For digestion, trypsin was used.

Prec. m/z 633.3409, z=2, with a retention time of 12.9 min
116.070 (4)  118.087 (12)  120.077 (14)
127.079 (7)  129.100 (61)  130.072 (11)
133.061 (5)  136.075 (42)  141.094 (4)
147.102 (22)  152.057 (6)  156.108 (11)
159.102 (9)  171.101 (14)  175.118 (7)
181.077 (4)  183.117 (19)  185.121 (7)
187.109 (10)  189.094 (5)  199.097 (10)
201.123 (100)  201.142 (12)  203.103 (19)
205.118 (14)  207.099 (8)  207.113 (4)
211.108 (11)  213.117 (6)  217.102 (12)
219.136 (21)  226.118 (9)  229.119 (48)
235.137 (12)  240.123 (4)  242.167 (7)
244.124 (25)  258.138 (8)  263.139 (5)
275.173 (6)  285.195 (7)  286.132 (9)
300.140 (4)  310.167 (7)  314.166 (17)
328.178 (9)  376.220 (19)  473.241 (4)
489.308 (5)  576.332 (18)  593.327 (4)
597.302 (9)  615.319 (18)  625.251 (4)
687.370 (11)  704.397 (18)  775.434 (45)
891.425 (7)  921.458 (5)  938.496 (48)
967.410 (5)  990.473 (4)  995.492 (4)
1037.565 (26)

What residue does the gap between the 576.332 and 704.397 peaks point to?
Measured gap 128.065 versus residue mass 128.059: a match to glutamine (Q).

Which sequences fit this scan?
1. EVVYAQSITQK (confident)

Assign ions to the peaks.
275.173: y2, 376.220: y3, 489.308: y4, 576.332: y5, 704.397: y6, 775.434: y7, 938.496: y8, 1037.565: y9, 229.119: b2, 687.370: y6-NH3, 211.108: b2-H2O, 473.241: b4-H2O, 201.123: a2, 263.139: int. VY, 136.075: immonium Y

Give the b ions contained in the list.
b2.

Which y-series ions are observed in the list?
y2, y3, y4, y5, y6, y7, y8 and y9.

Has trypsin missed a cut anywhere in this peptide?
Zero missed sites.